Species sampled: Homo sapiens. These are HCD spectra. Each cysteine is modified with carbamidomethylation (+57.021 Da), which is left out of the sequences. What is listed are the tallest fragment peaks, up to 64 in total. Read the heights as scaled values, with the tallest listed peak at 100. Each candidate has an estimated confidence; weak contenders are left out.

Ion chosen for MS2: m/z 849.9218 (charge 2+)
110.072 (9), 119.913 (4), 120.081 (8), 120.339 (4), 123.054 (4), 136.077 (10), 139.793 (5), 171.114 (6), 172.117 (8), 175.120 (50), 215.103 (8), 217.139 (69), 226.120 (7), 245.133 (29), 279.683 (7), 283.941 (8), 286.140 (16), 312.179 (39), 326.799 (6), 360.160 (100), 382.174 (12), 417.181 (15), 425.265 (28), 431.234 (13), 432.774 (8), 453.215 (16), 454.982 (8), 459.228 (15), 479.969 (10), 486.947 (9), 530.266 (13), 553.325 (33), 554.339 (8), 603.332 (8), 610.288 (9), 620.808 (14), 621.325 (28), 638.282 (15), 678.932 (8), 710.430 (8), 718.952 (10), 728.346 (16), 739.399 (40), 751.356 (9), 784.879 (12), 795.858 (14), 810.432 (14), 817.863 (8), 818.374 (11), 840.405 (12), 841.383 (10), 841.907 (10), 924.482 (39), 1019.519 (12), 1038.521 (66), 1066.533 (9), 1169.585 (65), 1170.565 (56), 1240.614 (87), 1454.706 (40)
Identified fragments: y1 +R (175.120); y2 +H (312.179); y3 +L (425.265); y4 +Q (553.325); y5 +W (739.399); y6 +A (810.432); y7 +N (924.482); y8 +N (1038.521); y9 +M (1169.585); y10 +A (1240.614); y10 2+ (620.808); y12 +DV (1454.706); b2 +MI (245.133); b3 +D (360.160); b4 +V (459.228); b5 +A (530.266); a2 (217.139); a4 (431.234); internal VA (171.114); internal DV (215.103); internal DVA (286.140); internal DVAM (417.181); H immonium (110.072)
Candidate sequences: {"MIDVAMNNAWQLHR": 0.99}
Theoretical neutral mass: 1697.8130 Da
Precursor mass error: +9.4 ppm
Organism: Homo sapiens
Neutral mass: 1697.829 Da